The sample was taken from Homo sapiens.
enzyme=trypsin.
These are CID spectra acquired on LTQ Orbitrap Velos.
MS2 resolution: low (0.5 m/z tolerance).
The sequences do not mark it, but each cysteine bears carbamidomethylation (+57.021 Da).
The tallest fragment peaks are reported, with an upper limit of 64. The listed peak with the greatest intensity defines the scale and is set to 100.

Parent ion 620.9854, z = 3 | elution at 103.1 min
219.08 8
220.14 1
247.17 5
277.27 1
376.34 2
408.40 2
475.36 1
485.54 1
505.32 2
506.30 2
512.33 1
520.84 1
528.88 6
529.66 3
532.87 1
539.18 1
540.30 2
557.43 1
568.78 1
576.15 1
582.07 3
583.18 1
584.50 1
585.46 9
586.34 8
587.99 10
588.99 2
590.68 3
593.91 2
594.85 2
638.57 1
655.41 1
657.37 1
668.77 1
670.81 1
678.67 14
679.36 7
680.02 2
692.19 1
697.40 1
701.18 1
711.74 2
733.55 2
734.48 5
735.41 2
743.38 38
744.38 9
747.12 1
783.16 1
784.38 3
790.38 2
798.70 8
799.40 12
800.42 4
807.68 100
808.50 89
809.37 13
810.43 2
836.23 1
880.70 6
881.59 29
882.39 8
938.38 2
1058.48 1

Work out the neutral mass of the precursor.
That works out to 1859.934 Da: (m/z − 1.00728) × 3.

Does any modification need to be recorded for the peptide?
Yes. Modification entry: a SILAC label on K12 and a heavy SILAC label on R15.

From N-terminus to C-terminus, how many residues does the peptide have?
15 residues long.

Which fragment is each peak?
* 219.08 = a2
* 247.17 = b2
* 587.99 = y14^3
* 678.67 = y11^2
* 734.48 = y12-H2O^2
* 743.38 = y12^2
* 784.38 = y6
* 807.68 = y13^2
* 881.59 = y14^2

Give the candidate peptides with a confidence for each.
VFEEDALSWEDK[+4.0251]LNR[+6.0201]
Probability correct: 99%
Could also be: none

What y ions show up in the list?
y6, y11, y12, y13 and y14.

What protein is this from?
Cytoplasmic dynein 1 heavy chain 1 (DYNC1H1, Q14204), residues 1515 to 1529.

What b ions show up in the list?
b2.